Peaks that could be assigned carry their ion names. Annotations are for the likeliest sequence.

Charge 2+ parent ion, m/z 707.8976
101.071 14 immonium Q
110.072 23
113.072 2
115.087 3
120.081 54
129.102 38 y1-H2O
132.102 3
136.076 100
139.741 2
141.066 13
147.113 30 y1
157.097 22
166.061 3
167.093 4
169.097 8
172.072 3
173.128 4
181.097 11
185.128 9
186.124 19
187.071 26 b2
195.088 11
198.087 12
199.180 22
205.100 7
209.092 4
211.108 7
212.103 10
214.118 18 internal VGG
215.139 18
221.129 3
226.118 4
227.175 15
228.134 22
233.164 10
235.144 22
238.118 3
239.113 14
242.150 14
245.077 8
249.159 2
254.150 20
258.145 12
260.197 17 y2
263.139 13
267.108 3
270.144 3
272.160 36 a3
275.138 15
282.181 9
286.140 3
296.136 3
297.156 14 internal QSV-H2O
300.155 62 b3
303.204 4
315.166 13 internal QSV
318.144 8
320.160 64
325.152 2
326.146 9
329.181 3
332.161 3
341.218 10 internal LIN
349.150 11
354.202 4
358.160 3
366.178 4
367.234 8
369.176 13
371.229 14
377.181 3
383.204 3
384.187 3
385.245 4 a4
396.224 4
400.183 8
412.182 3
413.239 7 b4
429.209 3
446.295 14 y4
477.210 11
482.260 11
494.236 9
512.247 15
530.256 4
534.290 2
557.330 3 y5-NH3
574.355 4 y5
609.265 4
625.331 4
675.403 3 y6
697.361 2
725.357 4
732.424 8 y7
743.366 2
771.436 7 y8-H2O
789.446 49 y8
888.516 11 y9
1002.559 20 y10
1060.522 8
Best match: ADLINVGGTQSVIK
Match confidence: near certain, 99%
Mods: none | Elemental formula: C61H107N17O21 | Monoisotopic mass: 1413.7827 Da | Error: -1.5 ppm | Bond coverage: 11 of 13 | From protein: Dihydroxy-acid dehydratase, mitochondrial (ILV3, P39522) | Residues: 342-355 | Organism: Saccharomyces cerevisiae | Observed mass: 1413.781 Da | Termini: one end was not made by the enzyme

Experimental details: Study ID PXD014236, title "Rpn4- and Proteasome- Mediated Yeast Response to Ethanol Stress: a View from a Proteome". The sample was sourced from Saccharomyces cerevisiae. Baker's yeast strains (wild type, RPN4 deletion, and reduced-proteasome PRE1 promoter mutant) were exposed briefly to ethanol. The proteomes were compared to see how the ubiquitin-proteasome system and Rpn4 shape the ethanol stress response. Sample details: medium: YPD. The peptides come from proteins digested with trypsin. Instrument of acquisition: Q Exactive HF.